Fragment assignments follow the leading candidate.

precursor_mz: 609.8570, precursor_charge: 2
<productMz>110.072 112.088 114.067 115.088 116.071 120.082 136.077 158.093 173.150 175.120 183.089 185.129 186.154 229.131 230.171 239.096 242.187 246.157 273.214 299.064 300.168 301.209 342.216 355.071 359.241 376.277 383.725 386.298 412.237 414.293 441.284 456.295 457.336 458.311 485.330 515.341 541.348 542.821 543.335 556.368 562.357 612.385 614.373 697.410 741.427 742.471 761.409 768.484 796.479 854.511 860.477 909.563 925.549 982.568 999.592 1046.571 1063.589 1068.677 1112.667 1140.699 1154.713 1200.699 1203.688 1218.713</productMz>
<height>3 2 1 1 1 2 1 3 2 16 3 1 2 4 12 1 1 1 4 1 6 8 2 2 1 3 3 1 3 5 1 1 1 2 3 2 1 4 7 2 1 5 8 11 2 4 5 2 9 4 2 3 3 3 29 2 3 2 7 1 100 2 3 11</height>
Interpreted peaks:
mz,ion
112.088,immonium R-NH3
158.093,y(1)-NH3
175.120,y(1)
229.131,y(2)-NH3
230.171,intact tag
246.157,y(2)
273.214,a(1)
301.209,b(1)
342.216,y(3)-NH3
359.241,y(3)
386.298,a(2)
414.293,b(2)
441.284,y(4)-NH3
458.311,y(4)
515.341,a(3)
541.348,y(5)-CH4SO
543.335,b(3)
612.385,y(6)-CH4SO
614.373,b(4)
697.410,b(5)-CH4SO
741.427,y(7)-CH4SO
761.409,b(5)
796.479,b(6)-CH4SO
854.511,y(8)-CH4SO
860.477,b(6)
909.563,b(7)-CH4SO
1218.713,parent
Matches:
1) [TMT6plex]-ALEAM[Oxidation]VLAR (almost certain)
Molecular formula: C50[13C]4H96N13[15N]O15S
Theoretical neutral mass: 1217.7005 Da
Explained intensity: 38%
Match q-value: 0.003
Precursor neutral mass: 1217.699 Da
Residues the ladder does not order: none

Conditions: The sample material stems from Cupriavidus necator H16. Peptides were generated by digestion with trypsin. Instrument: Q Exactive. The software merged each recognised isotope cluster into one peak at charge 1.